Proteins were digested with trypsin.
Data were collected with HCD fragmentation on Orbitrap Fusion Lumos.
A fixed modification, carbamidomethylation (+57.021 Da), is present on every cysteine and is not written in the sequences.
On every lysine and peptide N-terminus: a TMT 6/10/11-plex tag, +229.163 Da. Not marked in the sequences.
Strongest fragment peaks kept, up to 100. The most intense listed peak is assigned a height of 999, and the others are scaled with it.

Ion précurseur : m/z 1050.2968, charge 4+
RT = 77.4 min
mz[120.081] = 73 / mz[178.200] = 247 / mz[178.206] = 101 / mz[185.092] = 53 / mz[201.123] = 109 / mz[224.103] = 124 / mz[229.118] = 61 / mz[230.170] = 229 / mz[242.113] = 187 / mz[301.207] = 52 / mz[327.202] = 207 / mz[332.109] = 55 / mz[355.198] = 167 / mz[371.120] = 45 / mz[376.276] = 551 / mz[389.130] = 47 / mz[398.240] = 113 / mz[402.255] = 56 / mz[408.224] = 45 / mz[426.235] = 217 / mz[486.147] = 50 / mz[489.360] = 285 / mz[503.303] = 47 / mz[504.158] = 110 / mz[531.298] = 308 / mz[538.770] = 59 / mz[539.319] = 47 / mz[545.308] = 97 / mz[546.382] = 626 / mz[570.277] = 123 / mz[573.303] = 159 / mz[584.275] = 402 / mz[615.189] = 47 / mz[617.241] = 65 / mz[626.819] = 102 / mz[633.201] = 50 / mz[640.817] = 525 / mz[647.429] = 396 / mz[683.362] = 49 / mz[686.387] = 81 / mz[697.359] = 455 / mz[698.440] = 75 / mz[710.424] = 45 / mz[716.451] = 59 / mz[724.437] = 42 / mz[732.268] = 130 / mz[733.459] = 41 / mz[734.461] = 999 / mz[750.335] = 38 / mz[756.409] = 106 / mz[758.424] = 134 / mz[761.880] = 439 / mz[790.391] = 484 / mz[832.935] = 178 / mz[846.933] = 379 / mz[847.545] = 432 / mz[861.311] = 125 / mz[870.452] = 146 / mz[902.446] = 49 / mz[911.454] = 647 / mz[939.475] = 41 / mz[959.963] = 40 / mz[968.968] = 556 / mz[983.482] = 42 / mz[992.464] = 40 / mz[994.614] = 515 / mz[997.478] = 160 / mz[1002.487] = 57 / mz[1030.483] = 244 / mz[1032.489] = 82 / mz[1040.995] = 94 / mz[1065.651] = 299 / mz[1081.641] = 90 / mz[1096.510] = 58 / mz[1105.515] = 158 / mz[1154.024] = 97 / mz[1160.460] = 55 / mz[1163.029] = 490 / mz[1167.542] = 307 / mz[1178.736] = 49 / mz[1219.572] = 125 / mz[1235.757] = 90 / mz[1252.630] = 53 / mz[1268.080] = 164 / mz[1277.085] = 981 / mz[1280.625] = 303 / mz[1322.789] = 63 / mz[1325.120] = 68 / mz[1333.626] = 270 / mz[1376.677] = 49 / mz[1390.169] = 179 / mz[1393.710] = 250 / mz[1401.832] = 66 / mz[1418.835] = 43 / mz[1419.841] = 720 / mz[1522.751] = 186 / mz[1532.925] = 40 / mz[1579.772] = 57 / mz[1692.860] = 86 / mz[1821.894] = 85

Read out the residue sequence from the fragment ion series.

Precursor at m/z 1050.2968 and 4+, hence neutral mass 4197.158 Da.

y ladder, read from the C-terminal end, beginning with water plus a proton (19.018):
y1 376.276: +357.258 = K(+229.16)
y2 489.360: +113.084 = L/I
y3 546.382: +57.022 = G
y4 647.429: +101.047 = T
y5 734.461: +87.032 = S
y6 847.545: +113.084 = L/I
y7 994.614: +147.069 = F
y8 1065.651: +71.037 = A
y9 1178.736: +113.085 = L/I
y10 1235.757: +57.021 = G
y11 1322.789: +87.032 = S
y12 1419.841: +97.052 = P
y13 1532.925: +113.084 = L/I
What remains between the final y ion and the whole peptide (MH+)? 2665.24 = a gap (residues unknown)

Start at 1.007 (a proton) and follow the b series from the N-terminus:
b1 301.207: +300.200 = A with the terminal +229.16
b2 402.255: +101.048 = T
b3 531.298: +129.043 = E
b5 756.409: +225.111 = a gap that could be P + Q
b6 870.452: +114.043 = N
b7 1030.483: +160.031 = C(+57.02)
b8 1167.542: +137.059 = H
b9 1280.625: +113.083 = L/I
b10 1393.710: +113.085 = L/I
b11 1522.751: +129.041 = E
b12 1579.772: +57.021 = G
b13 1692.860: +113.088 = L/I
b14 1821.894: +129.034 = E

b 1821.894 plus y 1532.925 differs from the neutral mass plus two protons by 844.35 = a gap (residues unknown)

Combined: ATE[225.111 Da]NCHLLEGLE[844.35 Da]LPSGLAFLSTGLK. These steps give only the mass of each gap. Each L may be isoleucine.

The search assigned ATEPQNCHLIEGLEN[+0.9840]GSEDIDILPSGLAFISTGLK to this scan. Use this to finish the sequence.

PQ accounts for the 225.111 gap (calc. 225.111).
N[+0.9840]GSEDIDI accounts for the 844.35 gap (calc. 844.345).
Its calculated mass is 4197.156 Da, and the precursor gives 4197.158.

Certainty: very strong, 99%
Ion assignments: y1 at 376.276 | y2 at 489.360 | y3 at 546.382 | y4 at 647.429 | y5 at 734.461 | y6 at 847.545 | y7 at 994.614 | y8 at 1065.651 | y9 at 1178.736 | y10 at 1235.757 | y11 at 1322.789 | y12 at 1419.841 | y12++ at 710.424 | y13 at 1532.925 | b1 at 301.207 | b2 at 402.255 | b3 at 531.298 | b5 at 756.409 | b6 at 870.452 | b7 at 1030.483 | b8 at 1167.542 | b8++ at 584.275 | b9 at 1280.625 | b9++ at 640.817 | b10 at 1393.710 | b10++ at 697.359 | b11 at 1522.751 | b11++ at 761.880 | b12 at 1579.772 | b12++ at 790.391 | b13 at 1692.860 | b13++ at 846.933 | b14 at 1821.894 | b14++ at 911.454 | b15++ at 968.968 | b16++ at 997.478 | b17++ at 1040.995 | b18++ at 1105.515 | b19++ at 1163.029 | b20++ at 1219.572 | b21++ at 1277.085 | b22++ at 1333.626 | b23++ at 1390.169 | y5-H2O at 716.451 | y12-H2O at 1401.832 | b10-NH3 at 1376.677 | b14-H2O++ at 902.446 | b15-H2O++ at 959.963 | b17-NH3++ at 1032.489 | b18-H2O++ at 1096.510 | b19-H2O++ at 1154.024 | b21-H2O++ at 1268.080 | b22-NH3++ at 1325.120 | a3 at 503.303 | a7 at 1002.487 | a9 at 1252.630 | internal PS at 185.092 | internal IS at 201.123 | internal PSG-H2O at 224.103 | internal DI at 229.118 | internal PSG at 242.113 | internal SED at 332.109 | internal LPSG at 355.198 | internal EN[+0.9840]GS at 389.130 | internal PSGLA at 426.235 | internal PSGLAF at 573.303 | internal PQNCHL at 750.335 | immonium F at 120.081 | cleaved tag at 230.170